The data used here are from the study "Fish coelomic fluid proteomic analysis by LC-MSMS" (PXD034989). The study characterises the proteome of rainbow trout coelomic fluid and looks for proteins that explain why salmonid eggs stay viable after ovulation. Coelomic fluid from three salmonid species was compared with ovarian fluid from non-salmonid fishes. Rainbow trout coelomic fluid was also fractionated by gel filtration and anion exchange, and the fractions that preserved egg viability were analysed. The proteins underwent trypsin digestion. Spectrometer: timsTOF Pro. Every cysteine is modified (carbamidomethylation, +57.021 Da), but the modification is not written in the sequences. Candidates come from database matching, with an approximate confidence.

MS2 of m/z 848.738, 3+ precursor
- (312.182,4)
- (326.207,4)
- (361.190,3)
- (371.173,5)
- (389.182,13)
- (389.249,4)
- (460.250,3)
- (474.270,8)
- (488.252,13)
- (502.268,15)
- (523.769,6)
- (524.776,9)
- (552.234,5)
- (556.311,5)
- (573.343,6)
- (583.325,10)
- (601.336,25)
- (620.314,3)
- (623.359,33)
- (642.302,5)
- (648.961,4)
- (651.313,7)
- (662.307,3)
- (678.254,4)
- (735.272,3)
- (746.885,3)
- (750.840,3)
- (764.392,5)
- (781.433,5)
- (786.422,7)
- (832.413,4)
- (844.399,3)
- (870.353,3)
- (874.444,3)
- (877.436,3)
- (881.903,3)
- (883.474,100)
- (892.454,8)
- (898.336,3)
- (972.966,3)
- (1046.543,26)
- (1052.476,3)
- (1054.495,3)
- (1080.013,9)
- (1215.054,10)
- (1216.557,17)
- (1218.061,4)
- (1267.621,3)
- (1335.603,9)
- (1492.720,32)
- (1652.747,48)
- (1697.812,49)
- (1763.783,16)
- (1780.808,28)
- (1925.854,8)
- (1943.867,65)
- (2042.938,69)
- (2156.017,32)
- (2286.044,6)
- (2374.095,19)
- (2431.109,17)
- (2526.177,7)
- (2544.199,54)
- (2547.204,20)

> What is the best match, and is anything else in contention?
IGSMLVYQCPEGYYPYPHLTR (prob. 99%)

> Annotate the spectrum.
389.249 -> y3 +LTR, 623.359 -> y5 +PH, 312.182 -> y5++, 786.422 -> y6 +Y, 883.474 -> y7 +P, 1046.543 -> y8 +Y, 523.769 -> y8++, 1492.720 -> y12, 1652.747 -> y13 +C, 1780.808 -> y14 +Q, 1943.867 -> y15 +Y, 2042.938 -> y16 +V, 2156.017 -> y17 +L, 2374.095 -> y19 +SM, 2431.109 -> y20 +G, 389.182 -> b4, 502.268 -> b5 +L, 601.336 -> b6 +V, 764.392 -> b7 +Y, 892.454 -> b8 +Q, 1052.476 -> b9 +C, 1335.603 -> b12 +PEG, 1763.783 -> y14-NH3, 881.903 -> y14-H2O++, 1925.854 -> y15-H2O, 371.173 -> b4-H2O, 583.325 -> b6-H2O, 874.444 -> b8-H2O, 361.190 -> a4, 474.270 -> a5, 573.343 -> a6, 2544.199 -> precursor

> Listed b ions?
b4, b5, b6, b7, b8, b9 and b12.

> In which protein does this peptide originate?
C3/C5 convertase (LOC116064868, A0A8C9YEC5, Sander lucioperca), residues 47 to 67.

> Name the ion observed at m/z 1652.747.
m/z 1652.747 represents y13, namely the last 13 residues (CPEGYYPYPHLTR), charge 1+.